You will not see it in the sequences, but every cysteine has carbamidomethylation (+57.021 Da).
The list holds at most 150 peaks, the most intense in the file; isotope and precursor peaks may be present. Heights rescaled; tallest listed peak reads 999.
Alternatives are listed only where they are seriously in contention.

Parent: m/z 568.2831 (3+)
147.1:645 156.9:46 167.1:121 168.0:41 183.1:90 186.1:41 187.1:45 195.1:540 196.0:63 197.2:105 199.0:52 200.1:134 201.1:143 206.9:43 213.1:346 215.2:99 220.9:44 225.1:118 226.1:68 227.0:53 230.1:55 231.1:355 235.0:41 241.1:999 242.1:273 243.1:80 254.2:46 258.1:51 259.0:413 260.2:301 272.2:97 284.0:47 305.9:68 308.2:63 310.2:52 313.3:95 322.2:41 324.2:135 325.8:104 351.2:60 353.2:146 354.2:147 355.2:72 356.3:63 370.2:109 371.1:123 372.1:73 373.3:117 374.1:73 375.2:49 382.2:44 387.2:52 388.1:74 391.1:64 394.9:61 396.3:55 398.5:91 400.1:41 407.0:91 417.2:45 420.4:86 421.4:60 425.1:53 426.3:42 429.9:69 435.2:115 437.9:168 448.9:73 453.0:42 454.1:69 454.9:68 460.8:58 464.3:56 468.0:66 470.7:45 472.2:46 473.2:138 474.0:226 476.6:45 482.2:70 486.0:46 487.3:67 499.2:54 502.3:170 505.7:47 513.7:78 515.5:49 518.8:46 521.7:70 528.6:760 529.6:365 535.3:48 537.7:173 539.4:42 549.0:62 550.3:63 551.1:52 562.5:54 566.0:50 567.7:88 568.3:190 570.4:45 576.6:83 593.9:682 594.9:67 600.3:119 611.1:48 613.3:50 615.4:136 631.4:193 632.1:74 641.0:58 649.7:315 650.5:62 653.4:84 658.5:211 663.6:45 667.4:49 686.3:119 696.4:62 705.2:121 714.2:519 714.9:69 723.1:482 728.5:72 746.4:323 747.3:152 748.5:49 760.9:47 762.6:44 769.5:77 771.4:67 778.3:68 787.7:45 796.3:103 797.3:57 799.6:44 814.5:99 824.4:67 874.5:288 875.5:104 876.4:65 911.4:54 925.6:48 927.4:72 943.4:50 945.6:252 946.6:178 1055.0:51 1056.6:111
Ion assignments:
147.1 → y1 +K
260.2 → y2 +L
373.3 → y3 +L
502.3 → y4 +E
631.4 → y5 +E
746.4 → y6 +D
874.5 → y7 +K
437.9 → y7++
945.6 → y8 +A
473.2 → y8++
593.9 → y10++ +LQ
658.5 → y11++ +E
723.1 → y12++ +E
259.0 → b2 +Q(deam)E
388.1 → b3 +E
241.1 → b2-H2O
370.2 → b3-H2O
371.1 → b3-NH3
231.1 → a2
747.3 → y6 13C
875.5 → y7 13C
946.6 → y8 13C
Proposed sequence: Q(deam)EEELQAKDEELLK 99%
Chemical formula: C72H119N17O30
Bonds covered: 11 of 13
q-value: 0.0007
Source protein: Myosin-10 (MYH10, P35580)
Order taken from the database: Q1-E2, L5-Q6

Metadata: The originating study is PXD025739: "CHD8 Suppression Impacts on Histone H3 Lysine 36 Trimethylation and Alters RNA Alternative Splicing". Source organism: Homo sapiens. Sample conditions: strain: iPSC-derived neural progenitor line GM8330-8; material: nuclear fraction; treatment: CHD8 immunoprecipitation (antibody NB100-60418, C-terminal); extract: co-immunoprecipitate, in-gel trypsin digest. Digested with trypsin. Mass spectrometer Orbitrap Fusion, fragmentation HCD. Fragment masses are of low resolution, good to about 0.5 m/z.